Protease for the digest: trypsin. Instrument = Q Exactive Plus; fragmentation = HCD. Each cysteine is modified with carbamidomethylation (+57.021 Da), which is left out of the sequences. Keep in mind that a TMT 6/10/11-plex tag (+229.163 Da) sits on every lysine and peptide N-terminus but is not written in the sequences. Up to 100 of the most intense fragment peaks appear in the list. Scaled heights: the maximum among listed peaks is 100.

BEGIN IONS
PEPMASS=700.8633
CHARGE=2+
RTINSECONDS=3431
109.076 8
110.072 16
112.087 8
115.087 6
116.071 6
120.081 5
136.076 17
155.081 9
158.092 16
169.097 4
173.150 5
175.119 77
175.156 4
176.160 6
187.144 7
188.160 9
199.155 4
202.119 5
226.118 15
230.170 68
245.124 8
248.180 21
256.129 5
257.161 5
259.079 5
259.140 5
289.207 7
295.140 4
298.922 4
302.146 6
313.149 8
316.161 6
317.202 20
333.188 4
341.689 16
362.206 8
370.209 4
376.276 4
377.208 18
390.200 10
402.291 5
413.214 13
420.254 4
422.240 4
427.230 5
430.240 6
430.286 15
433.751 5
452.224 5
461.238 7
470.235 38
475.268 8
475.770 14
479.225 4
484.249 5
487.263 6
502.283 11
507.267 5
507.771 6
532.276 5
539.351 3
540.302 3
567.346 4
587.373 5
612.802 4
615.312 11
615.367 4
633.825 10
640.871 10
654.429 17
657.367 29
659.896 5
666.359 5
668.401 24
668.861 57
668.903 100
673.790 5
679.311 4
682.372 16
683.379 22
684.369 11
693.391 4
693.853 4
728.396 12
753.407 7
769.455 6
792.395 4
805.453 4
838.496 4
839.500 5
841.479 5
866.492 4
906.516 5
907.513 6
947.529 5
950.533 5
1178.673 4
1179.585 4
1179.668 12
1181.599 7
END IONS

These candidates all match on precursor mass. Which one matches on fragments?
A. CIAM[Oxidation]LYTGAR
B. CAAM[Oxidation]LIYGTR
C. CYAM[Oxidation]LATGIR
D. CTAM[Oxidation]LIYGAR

B (CAAM[Oxidation]LIYGTR).

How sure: very strong, 99%
Ions assigned: 112.087 = R-17 immonium | 136.076 = Y immonium | 158.092 = y1-17 | 175.119 = y1 | 230.170 = tag ion | 259.140 = y2-17 | 316.161 = y3-17 | 333.188 = y3 | 362.206 = a1 | 390.200 = b1 | 461.238 = b2 | 479.225 = y4-17 | 532.276 = b3 | 615.312 = b4-64 | 668.861 = p-64(2+) | 679.311 = b4 | 728.396 = b5-64 | 792.395 = b5 | 805.453 = y7-64 | 841.479 = b6-64 | 947.529 = y9-64